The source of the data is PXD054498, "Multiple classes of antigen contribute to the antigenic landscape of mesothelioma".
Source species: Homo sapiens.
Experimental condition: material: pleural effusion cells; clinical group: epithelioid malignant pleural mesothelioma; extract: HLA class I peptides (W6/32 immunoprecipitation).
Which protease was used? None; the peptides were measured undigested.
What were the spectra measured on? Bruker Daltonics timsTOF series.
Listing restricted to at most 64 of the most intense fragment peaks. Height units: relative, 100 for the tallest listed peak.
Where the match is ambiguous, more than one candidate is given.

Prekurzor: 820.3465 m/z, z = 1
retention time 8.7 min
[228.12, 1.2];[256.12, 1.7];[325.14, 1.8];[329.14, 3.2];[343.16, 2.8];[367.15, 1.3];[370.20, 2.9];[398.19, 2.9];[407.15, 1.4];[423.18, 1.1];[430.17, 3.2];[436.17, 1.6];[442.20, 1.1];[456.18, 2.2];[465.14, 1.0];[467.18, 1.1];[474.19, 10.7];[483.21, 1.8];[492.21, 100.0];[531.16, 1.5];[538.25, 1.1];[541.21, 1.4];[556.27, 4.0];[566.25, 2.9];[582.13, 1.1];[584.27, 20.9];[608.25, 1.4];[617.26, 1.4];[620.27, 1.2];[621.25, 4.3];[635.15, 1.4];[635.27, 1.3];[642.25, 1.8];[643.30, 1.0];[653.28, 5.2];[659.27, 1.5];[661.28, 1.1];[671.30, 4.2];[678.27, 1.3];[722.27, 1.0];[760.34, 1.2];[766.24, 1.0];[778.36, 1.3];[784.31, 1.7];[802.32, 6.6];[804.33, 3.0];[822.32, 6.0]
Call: AAGEPGTSM
ID confidence: high
Error: -4.9 ppm
Share of listed intensity explained: 75%
Backbone bonds with an ion: 6 of 8
Source protein: E3 ubiquitin-protein ligase BRE1A (RNF20, Q5VTR2)
Position in protein: 9-17
Species: Homo sapiens
Peaks accounted for:
| m/z | ion |
|---|---|
| 329.14 | b4 |
| 343.16 | int. PGTS |
| 474.19 | y5-18 |
| 483.21 | b6 |
| 492.21 | y5 |
| 556.27 | a7 |
| 566.25 | b7-18 |
| 584.27 | b7 |
| 621.25 | y6 |
| 643.30 | a8 |
| 653.28 | b8-18 |
| 671.30 | b8 |
| 678.27 | y7 |
| 802.32 | parent-18 |